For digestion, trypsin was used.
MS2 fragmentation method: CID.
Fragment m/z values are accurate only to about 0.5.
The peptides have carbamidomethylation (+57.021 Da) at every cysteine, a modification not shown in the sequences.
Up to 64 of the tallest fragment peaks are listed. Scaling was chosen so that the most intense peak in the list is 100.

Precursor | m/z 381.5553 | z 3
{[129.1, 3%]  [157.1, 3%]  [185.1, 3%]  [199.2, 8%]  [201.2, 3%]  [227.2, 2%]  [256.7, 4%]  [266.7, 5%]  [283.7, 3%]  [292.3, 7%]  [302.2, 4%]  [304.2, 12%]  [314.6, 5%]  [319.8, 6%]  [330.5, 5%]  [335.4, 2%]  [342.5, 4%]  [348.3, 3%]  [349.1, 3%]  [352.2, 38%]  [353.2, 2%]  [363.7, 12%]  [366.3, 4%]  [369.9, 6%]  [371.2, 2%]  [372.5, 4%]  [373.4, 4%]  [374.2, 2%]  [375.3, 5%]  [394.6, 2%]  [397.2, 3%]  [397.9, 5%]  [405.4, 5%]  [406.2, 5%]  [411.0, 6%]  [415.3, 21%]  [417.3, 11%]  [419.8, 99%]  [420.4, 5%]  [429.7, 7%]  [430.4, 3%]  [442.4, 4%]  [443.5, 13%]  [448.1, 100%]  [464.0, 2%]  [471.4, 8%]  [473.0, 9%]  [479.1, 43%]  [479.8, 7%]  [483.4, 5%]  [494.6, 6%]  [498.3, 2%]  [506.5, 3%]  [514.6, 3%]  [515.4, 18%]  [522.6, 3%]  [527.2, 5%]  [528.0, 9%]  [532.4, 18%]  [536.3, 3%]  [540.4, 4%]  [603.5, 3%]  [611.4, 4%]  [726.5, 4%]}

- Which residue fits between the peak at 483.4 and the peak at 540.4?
  The gap comes to 57.0. The residue that fits is glycine (G), residue mass 57.0.

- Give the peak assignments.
  352.2 b3-H2O, 515.4 y9 2+ or y4-NH3, 532.4 y4, 363.7 b7 2+, 304.2 y2, 417.3 y3, 483.4 b4, 611.4 b6, 726.5 b7, 540.4 b5, 603.5 y5

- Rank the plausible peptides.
  LKQLGADIER
Chance of being right: 0.99

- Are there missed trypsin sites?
  missed=1; after K2.

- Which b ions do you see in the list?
  b4, b5, b6 and b7.

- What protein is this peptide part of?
  UDP-N-acetylglucosamine 1-carboxyvinyltransferase 1 (murA1, Q931H5), residues 409 to 418.